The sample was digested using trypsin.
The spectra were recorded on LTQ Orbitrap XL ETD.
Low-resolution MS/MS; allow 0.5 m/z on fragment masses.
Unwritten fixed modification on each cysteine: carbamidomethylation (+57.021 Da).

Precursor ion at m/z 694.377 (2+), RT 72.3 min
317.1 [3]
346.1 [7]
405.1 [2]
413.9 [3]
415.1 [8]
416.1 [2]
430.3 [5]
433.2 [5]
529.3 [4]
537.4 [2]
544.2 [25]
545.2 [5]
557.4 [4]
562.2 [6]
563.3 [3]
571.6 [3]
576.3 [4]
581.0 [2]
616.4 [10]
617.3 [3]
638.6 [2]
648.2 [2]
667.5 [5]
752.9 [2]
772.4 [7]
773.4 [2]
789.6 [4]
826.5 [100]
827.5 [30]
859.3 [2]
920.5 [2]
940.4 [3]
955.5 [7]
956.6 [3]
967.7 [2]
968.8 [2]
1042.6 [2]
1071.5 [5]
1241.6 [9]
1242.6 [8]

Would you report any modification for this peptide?
Yes, this peptide has cyclisation to pyroglutamate on the N-terminus.

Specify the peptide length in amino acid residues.
Number of residues: 13.

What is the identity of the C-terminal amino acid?
Lysine, K.

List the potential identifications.
[Gln->pyro-Glu]-QYASEPLSVLGIK
Assignment confidence: near certain

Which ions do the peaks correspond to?
317.1 -> y3, 346.1 -> b3, 405.1 -> a4, 413.9 -> y8(2+), 415.1 -> b4-18, 430.3 -> y4, 433.2 -> b4, 529.3 -> y5, 544.2 -> b5-18, 557.4 -> y11(2+), 562.2 -> b5, 616.4 -> y6, 617.3 -> y6 isotope, 772.4 -> b7, 773.4 -> b7 isotope, 826.5 -> y8, 827.5 -> y8 isotope, 859.3 -> b8, 940.4 -> b9-18, 955.5 -> y9, 956.6 -> y9 isotope, 1042.6 -> y10, 1071.5 -> b10, 1241.6 -> b12, 1242.6 -> b12 isotope

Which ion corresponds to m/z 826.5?
Peak m/z 826.5 -> y8: the last 8 residues (PLSVLGIK), charge 1+.

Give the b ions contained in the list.
b3, b4, b5, b7, b8, b10 and b12.

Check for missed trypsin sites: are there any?
The peptide contains none.